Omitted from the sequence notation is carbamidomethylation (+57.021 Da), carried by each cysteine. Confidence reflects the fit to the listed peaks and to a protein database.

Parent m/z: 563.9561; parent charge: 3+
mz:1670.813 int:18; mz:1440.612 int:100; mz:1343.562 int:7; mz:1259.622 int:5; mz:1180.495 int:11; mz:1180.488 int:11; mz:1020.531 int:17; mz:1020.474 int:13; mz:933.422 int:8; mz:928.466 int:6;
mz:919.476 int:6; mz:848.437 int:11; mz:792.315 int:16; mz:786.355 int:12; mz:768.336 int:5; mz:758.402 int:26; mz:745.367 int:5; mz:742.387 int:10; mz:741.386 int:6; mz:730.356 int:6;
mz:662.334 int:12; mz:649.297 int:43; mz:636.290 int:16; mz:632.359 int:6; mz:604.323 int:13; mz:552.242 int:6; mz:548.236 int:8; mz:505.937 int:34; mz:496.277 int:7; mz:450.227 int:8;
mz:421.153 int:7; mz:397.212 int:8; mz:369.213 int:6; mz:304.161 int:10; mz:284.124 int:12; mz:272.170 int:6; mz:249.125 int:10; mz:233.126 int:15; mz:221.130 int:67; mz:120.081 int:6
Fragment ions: y_5 at 632.359; y_7 at 848.437; y_8 at 919.476; y_9 at 1020.531; y_14^2+ at 758.402; y_14^3+ at 505.937; y_6-17 at 730.356
Match: SSPADLVTATDEKVEK
Estimated confidence: 90%
Competing matches: -
PTMs: none
Formula: C71H120N18O29
Matched intensity: 18%
Backbone bonds with an ion: 5 of 15
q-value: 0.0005
Species: Sus scrofa
Neutral mass: 1688.846 Da
Order taken from the database: P3-V7, T10-D11, E12-K16

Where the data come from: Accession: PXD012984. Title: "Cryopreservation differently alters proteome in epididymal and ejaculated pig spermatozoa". The biological material was derived from Sus scrofa domesticus. Sperm pellets extracted in urea/thiourea/CHAPS buffer, cleaned by 1D SDS-PAGE, in-gel trypsin digestion; nanoLC C18 180 min gradient on TripleTOF 5600, data-dependent acquisition for the spectral library and SWATH for quantification. Experimental condition: material: spermatozoa. The proteins underwent trypsin digestion. Note that the instrument was TripleTOF 5600.